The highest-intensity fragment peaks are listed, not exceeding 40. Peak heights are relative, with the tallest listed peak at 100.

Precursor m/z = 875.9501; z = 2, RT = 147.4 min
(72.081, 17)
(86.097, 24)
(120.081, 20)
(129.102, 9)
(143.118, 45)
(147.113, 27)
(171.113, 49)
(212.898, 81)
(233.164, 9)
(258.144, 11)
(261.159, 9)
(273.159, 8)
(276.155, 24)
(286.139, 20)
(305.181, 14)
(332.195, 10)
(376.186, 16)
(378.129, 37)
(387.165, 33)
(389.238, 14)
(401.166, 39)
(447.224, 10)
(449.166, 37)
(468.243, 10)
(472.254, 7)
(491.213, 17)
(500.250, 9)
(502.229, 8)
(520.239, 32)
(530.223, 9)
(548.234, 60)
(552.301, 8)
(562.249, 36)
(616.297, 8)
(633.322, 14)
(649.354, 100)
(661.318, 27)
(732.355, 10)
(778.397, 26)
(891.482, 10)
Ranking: {"AVDDFIAQLEPYLEK": "confident"}
Theoretical neutral mass: 1749.8825 Da
Bonds covered: 13 of 14
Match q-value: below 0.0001
Observed mass: 1749.886 Da
Peak identities: 147.113 is y1 | 276.155 is y2 | 389.238 is y3 | 552.301 is y4 | 649.354 is y5 | 778.397 is y6 | 891.482 is y7 | 171.113 is b2 | 286.139 is b3 | 401.166 is b4 | 548.234 is b5 | 661.318 is b6 | 732.355 is b7 | 129.102 is y1-H2O | 530.223 is b5-H2O | 143.118 is a2 | 258.144 is a3 | 520.239 is a5 | 633.322 is a6 | 233.164 is internal FI-CO | 261.159 is internal FI | 332.195 is internal FIA | 376.186 is internal DFI | 378.129 is internal DDF | 447.224 is internal DFIA | 468.243 is internal QLEP | 491.213 is internal DDFI | 72.081 is imm V | 86.097 is imm L/I | 120.081 is imm F

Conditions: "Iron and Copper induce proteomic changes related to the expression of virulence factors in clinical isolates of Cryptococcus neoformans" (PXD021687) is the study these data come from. The sample derives from Cryptococcus neoformans VNI. The sample: strain: clinical isolate 2807 (VNI); material: cytoplasmic protein extract of yeast cells; medium: minimal medium. Cleavage enzyme: trypsin. Data were collected on Q Exactive HF.